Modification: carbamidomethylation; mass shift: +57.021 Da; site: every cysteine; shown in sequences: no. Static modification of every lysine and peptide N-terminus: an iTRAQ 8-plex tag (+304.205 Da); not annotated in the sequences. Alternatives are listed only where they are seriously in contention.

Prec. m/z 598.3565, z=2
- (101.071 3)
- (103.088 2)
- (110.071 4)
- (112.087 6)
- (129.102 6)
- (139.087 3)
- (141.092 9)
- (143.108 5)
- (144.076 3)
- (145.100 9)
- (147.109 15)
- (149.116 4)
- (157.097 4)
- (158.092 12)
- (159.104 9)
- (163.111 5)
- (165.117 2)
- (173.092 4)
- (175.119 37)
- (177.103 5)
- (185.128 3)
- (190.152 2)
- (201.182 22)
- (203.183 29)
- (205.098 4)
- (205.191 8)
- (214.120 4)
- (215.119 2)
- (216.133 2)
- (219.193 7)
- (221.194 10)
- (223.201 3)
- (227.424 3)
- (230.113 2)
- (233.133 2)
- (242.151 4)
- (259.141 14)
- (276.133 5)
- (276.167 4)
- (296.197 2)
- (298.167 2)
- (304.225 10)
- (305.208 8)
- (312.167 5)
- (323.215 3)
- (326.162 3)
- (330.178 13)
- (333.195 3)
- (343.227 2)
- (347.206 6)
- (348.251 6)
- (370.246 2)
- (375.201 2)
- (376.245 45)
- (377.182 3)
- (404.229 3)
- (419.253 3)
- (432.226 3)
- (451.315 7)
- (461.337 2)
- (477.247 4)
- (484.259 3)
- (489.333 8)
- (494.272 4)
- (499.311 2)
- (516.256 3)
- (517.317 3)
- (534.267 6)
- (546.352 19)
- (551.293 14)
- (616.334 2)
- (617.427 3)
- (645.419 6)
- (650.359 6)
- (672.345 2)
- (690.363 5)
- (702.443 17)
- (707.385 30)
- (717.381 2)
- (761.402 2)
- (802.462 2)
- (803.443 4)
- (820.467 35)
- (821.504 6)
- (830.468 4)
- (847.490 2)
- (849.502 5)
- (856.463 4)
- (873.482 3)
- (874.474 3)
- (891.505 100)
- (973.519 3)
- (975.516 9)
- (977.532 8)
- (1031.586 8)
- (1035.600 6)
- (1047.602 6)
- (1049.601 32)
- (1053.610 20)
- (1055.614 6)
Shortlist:
  ALGVGFATR (confidence 99%)
Molecular formula: C47[13C]7H90N15[15N]O14; Theoretical neutral mass: 1194.7028 Da; Error: -3.6 ppm; Share of listed intensity explained: 40%; Backbone bonds with an ion: 8 of 8; Species: Capra hircus; Neutral mass: 1194.698 Da; Order not fixed by the main ion series: none
Ions assigned:
112.087	immonium R-NH3
158.092	y1-NH3
175.119	y1
214.120	internal GVG
259.141	y2-NH3
276.133	internal GFA
276.167	y2
330.178	y3-NH3
347.206	y3
348.251	a1
375.201	internal VGFA
376.245	b1
377.182	internal GFAT
461.337	a2
477.247	y4-NH3
489.333	b2
494.272	y4
534.267	y5-NH3
546.352	b3
551.293	y5
617.427	a4
645.419	b4
650.359	y6
690.363	y7-NH3
702.443	b5
707.385	y7
802.462	y8-H2O
803.443	y8-NH3
820.467	y8
849.502	b6

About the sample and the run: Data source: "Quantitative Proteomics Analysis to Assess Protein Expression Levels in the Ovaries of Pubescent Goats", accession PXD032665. Sample: Capra hircus. Proteins were subjected to digestion with trypsin. What were the spectra measured on? Q Exactive HF.